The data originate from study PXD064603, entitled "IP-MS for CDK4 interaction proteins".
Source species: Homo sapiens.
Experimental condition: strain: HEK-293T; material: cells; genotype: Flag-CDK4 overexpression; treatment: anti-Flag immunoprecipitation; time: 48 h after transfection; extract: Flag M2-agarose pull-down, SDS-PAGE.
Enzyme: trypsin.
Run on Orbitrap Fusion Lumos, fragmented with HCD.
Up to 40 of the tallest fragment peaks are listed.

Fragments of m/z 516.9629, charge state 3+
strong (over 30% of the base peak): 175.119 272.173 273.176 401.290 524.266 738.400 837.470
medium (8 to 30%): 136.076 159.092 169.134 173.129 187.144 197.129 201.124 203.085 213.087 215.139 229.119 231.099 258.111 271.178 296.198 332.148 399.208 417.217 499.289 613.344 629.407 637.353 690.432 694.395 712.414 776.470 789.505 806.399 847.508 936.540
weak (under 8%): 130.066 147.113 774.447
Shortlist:
* MALTPVVVTLWYR	good, 90%
PTMs: none; Cleavages seen: 8 of 12; From protein: Cyclin-dependent kinase 4 (CDK4, P11802); Protein positions: 169-181; Protein's organism: Homo sapiens; Measured neutral mass: 1547.867 Da
Peak assignments: immonium Y 136.076; immonium W 159.092; y1 175.119; b2 203.085; int PVV 296.198; b4-H2O 399.208; b4 417.217; y3 524.266; b6 613.344; y4 637.353; b7 712.414; y5 738.400; y6 837.470; y7 936.540